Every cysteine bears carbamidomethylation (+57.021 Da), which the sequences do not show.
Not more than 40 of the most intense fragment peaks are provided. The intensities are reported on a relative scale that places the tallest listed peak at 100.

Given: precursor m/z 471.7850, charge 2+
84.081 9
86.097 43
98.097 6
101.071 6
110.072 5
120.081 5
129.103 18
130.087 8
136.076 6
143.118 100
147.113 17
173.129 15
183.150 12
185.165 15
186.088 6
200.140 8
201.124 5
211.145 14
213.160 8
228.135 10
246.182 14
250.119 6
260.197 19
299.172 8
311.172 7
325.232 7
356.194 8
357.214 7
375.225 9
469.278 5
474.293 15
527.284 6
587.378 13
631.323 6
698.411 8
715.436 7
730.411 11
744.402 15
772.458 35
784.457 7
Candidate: NIQIVKIN[Deamidated]
Reliability: 0.99
PTMs: deamidation on N8
Chemical formula: C42H75N11O13
Calculated monoisotopic mass: 941.5546 Da
Precursor error: +0.9 ppm
Share of listed intensity explained: 28%
Ions assigned: y3 (375.225); y4 (474.293); y5 (587.378); y6 (715.436); b2 (228.135); b3 (356.194); b4 (469.278); y3-H2O (357.214); y6-NH3 (698.411); a2 (200.140); imm. K-NH3 (84.081); imm. L/I (86.097); imm. Q (101.071)

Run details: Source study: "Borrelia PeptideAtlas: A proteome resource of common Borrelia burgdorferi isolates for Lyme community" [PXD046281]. Source organism: Borreliella burgdorferi. Experimental condition: run type: fraction series; strain: B31-5A4; extract: total proteome, high pH reversed-phase fractionation; fraction: fraction 12.